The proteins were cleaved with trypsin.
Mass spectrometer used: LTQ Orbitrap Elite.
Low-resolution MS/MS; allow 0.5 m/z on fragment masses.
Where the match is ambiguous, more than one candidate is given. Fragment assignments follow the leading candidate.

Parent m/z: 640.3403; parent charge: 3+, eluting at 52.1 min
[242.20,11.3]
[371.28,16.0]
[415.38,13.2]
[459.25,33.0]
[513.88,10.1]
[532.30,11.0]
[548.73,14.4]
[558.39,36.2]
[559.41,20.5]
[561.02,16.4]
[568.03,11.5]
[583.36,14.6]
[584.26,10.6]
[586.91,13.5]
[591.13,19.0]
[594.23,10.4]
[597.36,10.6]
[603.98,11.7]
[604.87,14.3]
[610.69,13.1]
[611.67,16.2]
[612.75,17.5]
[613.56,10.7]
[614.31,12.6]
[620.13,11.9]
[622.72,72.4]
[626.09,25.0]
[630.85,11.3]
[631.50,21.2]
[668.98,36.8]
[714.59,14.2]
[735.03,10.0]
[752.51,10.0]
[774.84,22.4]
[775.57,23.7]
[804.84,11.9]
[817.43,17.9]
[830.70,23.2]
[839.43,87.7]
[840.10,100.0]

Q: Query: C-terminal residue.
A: The residue is arginine (R).

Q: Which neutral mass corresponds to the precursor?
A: 1917.999 Da = 3 × (m/z − 1.00728).

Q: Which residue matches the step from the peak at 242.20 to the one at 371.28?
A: Peak-to-peak difference 129.08; matches glutamate (E), residue mass 129.04.

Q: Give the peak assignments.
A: y3 +FHR (459.25); y4 +V (558.39); y6 +GV (714.59); y7^2+ +D (415.38); y9^2+ +AY (532.30); y10^2+ +G (561.02); y12^2+ +SE (668.98); y15^2+ +ELV (839.43); b2 +IK (242.20); b3 +E (371.28); b5 +LV (583.36)

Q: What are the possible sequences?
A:
- IKELVSEGAYDGVVFHR	0.99

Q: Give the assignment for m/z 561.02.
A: m/z 561.02 is due to y10^2+, that is, the last 10 residues (GAYDGVVFHR), charge 2+.

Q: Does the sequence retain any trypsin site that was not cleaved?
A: 1 missed: after K2.

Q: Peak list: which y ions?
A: y3, y4, y6, y7, y9, y10, y12 and y15.

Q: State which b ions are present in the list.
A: b2, b3 and b5.